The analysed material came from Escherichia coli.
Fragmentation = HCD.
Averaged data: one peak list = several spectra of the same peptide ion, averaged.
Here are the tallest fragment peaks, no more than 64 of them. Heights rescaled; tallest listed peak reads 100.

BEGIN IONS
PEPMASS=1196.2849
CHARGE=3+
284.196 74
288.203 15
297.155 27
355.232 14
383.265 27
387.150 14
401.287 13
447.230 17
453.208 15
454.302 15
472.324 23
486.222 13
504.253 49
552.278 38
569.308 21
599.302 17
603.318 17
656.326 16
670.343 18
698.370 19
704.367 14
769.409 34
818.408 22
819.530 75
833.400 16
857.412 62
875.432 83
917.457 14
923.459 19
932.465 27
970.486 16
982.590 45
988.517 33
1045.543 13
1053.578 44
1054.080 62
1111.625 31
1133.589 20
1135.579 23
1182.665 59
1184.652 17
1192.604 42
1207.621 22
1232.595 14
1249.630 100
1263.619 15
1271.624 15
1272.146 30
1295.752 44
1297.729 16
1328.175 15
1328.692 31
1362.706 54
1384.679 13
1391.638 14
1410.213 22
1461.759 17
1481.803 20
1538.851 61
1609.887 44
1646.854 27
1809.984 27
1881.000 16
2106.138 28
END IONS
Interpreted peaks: 288.203 y2+, 401.287 y3+, 472.324 y4+, 819.530 y7+, 982.590 y8+, 1111.625 y9+, 1182.665 y10+, 1295.752 y11+, 1481.803 y12+, 1538.851 y13+, 1609.887 y14+, 1809.984 y16+, 1881.000 y17+, 2106.138 y19+, 1053.578 y19++, 1133.589 y20++, 1271.624 y22++, 1328.175 y23++, 284.196 b3+, 383.265 b4+, 454.302 b5+, 698.370 b7+, 769.409 b8+, 932.465 b9+, 1045.543 b10+, 297.155 internal-PQA, 387.150 internal-ADEA, 1054.080 y19++ iso1, 1272.146 y22++ iso1, 1328.692 y23++ iso1
Peptide: AIVVADEAYIEFC(cam)PQASLAGWLAEYPHLAILR
Confidence in the match: 99%
Formula: C167H252N40O46S | Calculated monoisotopic mass: 3585.8330 Da | Intensity explained: 52% | Species: Escherichia coli